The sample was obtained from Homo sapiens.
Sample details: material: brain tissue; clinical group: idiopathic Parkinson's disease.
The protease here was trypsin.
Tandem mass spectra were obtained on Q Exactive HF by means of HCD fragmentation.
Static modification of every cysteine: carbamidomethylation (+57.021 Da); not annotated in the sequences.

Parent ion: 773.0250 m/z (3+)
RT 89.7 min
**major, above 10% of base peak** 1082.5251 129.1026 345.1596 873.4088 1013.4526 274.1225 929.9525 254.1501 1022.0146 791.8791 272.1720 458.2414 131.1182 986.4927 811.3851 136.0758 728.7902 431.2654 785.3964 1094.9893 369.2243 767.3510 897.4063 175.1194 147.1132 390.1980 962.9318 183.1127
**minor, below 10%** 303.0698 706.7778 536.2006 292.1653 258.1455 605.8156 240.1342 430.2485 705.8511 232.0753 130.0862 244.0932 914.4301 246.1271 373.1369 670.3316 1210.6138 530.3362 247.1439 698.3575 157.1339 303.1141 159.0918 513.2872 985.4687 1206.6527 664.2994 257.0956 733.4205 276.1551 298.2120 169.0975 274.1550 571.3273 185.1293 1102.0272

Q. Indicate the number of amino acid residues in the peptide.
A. Peptide length = 19 residues.

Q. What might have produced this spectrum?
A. KYTMGDAPDYDRSQWLNEK, probability 0.99

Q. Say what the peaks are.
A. 129.1026: y1-H2O+ | 130.0862: y1-NH3+ | 136.0758: immonium Y | 147.1132: y1+ | 159.0918: immonium W | 258.1455: y2-H2O+ | 274.1550: b2-H2O+ | 276.1551: y2+ | 292.1653: b2+ | 390.1980: y3+ | 811.3851: y13++ | 897.4063: y15++ | 962.9318: y16++ | 1013.4526: y17++ | 1094.9893: y18++
Likely also present: LCALLYGDAEKPAESGGSQPPR, 3+, precursor 772.72. Ions: 175.1194: y1+ | 272.1720: y2+ | 274.1225: b2+ | 345.1596: b3+ | 369.2243: y3+ | 458.2414: b4+ | 571.3273: b5+ | 698.3575: y7+ | 785.3964: y8+ | 914.4301: y9+ | 985.4687: y10+ | 1082.5251: y11+ | 1210.6138: y12+